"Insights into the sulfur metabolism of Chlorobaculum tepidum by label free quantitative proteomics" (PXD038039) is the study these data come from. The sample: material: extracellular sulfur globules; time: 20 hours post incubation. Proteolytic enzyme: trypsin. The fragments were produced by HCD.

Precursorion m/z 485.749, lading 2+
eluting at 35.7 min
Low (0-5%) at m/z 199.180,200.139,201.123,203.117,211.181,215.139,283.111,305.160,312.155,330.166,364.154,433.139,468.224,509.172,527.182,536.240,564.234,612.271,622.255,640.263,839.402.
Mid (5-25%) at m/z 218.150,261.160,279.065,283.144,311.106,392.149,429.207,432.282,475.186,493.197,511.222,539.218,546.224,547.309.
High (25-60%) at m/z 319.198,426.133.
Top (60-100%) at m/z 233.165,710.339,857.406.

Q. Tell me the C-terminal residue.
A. K = lysine.

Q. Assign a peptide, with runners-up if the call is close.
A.
  LFM[+31.9898]DITAK, 0.90

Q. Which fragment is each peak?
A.
200.139 → y2-18
201.123 → y2-17
215.139 → internal-IT
218.150 → y2
233.165 → a2
261.160 → b2
279.065 → internal-M[+31.9898]D
283.111 → internal-FM[+31.9898]-28
311.106 → internal-FM[+31.9898]
312.155 → internal-DIT-18
319.198 → y3
330.166 → internal-DIT
392.149 → internal-M[+31.9898]DI
426.133 → internal-FM[+31.9898]D
429.207 → y7^2
432.282 → y4
493.197 → internal-M[+31.9898]DIT
511.222 → a4
539.218 → b4
547.309 → y5
710.339 → y6
839.402 → y7-18
857.406 → y7

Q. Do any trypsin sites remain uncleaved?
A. It has none.

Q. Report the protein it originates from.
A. Large ribosomal subunit protein bL9 (rplI, Q8KAM4), residues 132 to 139.

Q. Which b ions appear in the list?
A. b2 and b4.

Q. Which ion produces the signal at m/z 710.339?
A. At m/z 710.339: y6, corresponding to the last 6 residues (MDITAK), charge 1+.